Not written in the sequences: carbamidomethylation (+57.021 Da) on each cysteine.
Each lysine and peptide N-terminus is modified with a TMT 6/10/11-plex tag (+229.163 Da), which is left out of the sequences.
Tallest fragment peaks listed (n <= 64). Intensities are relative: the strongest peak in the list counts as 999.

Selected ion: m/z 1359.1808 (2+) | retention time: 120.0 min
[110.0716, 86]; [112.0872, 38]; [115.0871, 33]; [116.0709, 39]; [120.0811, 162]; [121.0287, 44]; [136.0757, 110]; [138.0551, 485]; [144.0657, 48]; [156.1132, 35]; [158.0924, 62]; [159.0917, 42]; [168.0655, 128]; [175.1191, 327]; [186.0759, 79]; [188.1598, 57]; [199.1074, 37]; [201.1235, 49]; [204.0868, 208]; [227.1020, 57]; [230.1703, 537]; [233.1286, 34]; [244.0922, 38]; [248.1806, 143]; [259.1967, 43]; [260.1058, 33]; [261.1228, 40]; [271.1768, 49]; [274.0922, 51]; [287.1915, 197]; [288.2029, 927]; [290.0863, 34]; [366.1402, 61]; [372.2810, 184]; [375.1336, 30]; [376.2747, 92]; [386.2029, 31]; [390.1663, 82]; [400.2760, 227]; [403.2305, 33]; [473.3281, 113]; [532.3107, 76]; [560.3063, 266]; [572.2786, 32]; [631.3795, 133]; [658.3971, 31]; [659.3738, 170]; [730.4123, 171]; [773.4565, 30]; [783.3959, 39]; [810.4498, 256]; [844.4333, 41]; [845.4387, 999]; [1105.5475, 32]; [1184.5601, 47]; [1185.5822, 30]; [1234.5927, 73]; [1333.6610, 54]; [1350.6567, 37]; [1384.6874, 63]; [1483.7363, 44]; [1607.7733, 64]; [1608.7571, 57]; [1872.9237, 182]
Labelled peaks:
- 175.1191: y(1)
- 288.2029: y(2)
- 403.2305: y(3)
- 810.4498: y(6)
- 1384.6874: y(11)
- 1872.9237: y(15)
- 287.1915: b(1)
- 400.2760: b(2)
- 560.3063: b(3)
- 659.3738: b(4)
- 730.4123: b(5)
- 845.4387: b(6)
- 1105.5475: b(8)
- 1234.5927: b(9)
- 1333.6610: b(10)
- 158.0924: y(1)-NH3
- 271.1768: y(2)-NH3
- 386.2029: y(3)-NH3
- 259.1967: a(1)
- 372.2810: a(2)
- 532.3107: a(3)
- 631.3795: a(4)
- 1350.6567: precursor-NH3++
- 201.1235: internal VT
- 233.1286: internal PY-CO
- 244.0922: internal QD
- 260.1058: internal CV
- 261.1228: internal PY
- 375.1336: internal MQD
- 390.1663: internal PYE
- 112.0872: imm R-NH3
- 120.0811: imm F
- 136.0757: imm Y
- 230.1703: tag ion
Candidate sequences: {"GICVADPYEVTVMQDFFIDLR": "99%"}
Mass error: +1.0 ppm | Explained intensity: 72% | Taxon: Bos taurus | Precursor neutral mass: 2716.347 Da | Order not fixed by the main ion series: P7-Y8, T11-D15, F16-I18

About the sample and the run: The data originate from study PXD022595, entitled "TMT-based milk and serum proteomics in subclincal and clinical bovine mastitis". Species of origin: Bos taurus. Digestion protease: trypsin. Source instrument: Q Exactive.